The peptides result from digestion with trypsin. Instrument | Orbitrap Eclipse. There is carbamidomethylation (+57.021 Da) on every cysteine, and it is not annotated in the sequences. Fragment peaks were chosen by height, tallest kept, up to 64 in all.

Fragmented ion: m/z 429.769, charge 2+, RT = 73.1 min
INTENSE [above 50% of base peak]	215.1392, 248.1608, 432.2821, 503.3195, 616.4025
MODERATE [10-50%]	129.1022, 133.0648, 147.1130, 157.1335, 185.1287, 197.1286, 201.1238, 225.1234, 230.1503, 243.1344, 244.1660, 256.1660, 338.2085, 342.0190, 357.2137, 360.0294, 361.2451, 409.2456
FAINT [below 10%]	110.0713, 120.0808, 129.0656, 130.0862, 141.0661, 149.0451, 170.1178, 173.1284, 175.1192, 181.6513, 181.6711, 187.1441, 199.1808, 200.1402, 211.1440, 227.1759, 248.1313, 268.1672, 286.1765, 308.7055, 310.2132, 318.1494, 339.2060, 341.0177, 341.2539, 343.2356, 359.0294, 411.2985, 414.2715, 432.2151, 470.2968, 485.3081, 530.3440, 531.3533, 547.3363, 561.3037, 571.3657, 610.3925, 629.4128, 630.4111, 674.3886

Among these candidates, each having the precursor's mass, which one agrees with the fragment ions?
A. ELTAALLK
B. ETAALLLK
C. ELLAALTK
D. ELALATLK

C - ELLAALTK. Matched b and y ions by option: 4 for A, 1 for B, 8 for C and 6 for D.

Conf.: 0.99
Fragment annotation:
147.1130 → y1
248.1608 → y2
361.2451 → y3
432.2821 → y4
503.3195 → y5
616.4025 → y6
308.7055 → y6^2
243.1344 → b2
129.1022 → y1-H2O
130.0862 → y1-NH3
230.1503 → y2-H2O
343.2356 → y3-H2O
414.2715 → y4-H2O
485.3081 → y5-H2O
225.1234 → b2-H2O
338.2085 → b3-H2O
409.2456 → b4-H2O
215.1392 → a2
157.1335 → int. LA-CO
185.1287 → int. LA
199.1808 → int. LL-CO
227.1759 → int. LL
256.1660 → int. LAA
268.1672 → int. ALT-H2O
286.1765 → int. ALT
357.2137 → int. AALT